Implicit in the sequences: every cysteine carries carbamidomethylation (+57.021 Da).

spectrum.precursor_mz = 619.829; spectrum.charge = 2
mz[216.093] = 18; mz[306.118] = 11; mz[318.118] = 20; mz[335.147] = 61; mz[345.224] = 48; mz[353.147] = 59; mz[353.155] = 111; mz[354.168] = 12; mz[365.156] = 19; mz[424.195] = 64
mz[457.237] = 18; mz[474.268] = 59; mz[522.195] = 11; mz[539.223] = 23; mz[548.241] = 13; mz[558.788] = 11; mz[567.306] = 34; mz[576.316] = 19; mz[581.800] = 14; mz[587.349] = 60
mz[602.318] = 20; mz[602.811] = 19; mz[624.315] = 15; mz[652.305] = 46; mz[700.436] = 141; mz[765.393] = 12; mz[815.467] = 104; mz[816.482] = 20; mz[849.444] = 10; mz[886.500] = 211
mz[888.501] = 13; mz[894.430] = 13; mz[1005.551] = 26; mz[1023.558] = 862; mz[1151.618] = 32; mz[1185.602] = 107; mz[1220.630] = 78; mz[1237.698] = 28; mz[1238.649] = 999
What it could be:
1) SQHADLLEGIR | high, 99%
Calculated mass: 1237.6415 Da
Share of listed intensity explained: 86%
Bonds covered: 8 of 10
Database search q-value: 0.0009
From protein: ATP synthase subunit alpha (atpA, B8H5I2)
Protein positions: 475-485
Precursor neutral mass: 1237.643 Da
Order taken from the database: G9-R11
Fragment assignments: 335.147 b3-18, 345.224 y3, 353.155 b3, 424.195 b4, 457.237 y4-17, 474.268 y4, 522.195 b5-17, 539.223 b5, 567.306 y10-18^2+, 576.316 y10^2+, 587.349 y5, 624.315 a6, 652.305 b6, 700.436 y6, 765.393 b7, 815.467 y7, 886.500 y8, 894.430 b8, 1005.551 y9-18, 1023.558 y9, 1151.618 y10, 1238.649 parent

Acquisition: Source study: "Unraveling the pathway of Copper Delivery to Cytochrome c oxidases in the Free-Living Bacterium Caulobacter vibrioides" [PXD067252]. Sample species: Caulobacter vibrioides NA1000. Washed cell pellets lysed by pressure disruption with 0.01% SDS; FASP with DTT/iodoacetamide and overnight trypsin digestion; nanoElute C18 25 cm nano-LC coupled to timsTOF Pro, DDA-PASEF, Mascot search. Recorded for this sample: strain: NA1000; material: whole cells. For digestion, trypsin was used. Mass spectrometer: timsTOF Pro.